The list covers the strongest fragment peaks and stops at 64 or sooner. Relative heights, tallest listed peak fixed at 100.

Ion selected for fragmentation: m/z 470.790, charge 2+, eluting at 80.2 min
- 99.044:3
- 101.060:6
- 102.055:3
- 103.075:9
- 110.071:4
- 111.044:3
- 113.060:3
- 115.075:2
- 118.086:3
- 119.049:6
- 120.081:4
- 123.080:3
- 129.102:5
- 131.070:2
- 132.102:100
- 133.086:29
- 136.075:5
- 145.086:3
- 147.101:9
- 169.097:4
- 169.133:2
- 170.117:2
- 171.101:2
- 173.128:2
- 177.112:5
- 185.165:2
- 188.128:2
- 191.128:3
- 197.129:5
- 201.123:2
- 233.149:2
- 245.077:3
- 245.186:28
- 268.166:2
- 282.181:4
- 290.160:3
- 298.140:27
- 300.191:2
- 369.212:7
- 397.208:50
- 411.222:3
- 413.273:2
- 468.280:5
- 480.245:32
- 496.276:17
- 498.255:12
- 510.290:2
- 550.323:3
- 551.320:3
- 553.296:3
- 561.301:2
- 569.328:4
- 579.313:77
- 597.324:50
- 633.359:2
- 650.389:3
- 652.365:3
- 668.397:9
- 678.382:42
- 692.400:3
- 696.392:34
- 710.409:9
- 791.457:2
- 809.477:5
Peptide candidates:
* VPAEVTVIL, 0.98
Elemental formula: C44H77N9O13; Cleavages seen: 7 of 8; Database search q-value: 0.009; Protein match: Enolase-phosphatase E1 (ENOPH1, Q9UHY7); Location: 6-14; Measured neutral mass: 939.565 Da
Labelled peaks: 132.102: y(1) | 245.186: y(2) | 197.129: b(2) | 268.166: b(3) | 397.208: b(4) | 496.276: b(5) | 597.324: b(6) | 696.392: b(7) | 809.477: b(8) | 579.313: b(6)-H2O | 678.382: b(7)-H2O | 169.133: a(2) | 369.212: a(4) | 468.280: a(5) | 569.328: a(6) | 668.397: a(7) | 169.097: int(PA) | 173.128: int(VT-CO) | 201.123: int(VT) | 282.181: int(VTV-H2O) | 298.140: int(PAE) | 300.191: int(VTV) | 413.273: int(VTVI) | 498.255: int(PAEVT) | 102.055: imm(E)

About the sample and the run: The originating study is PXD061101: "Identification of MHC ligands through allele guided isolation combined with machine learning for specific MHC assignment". The sample originates from Homo sapiens. Conditions of this sample: strain: LP-1; material: cell line MHC class I immunopeptides; extract: 20% acetonitrile C18 elution. Digestion protocol: none (no protease). The mass spectrometer used was Q Exactive, with HCD as the fragmentation method.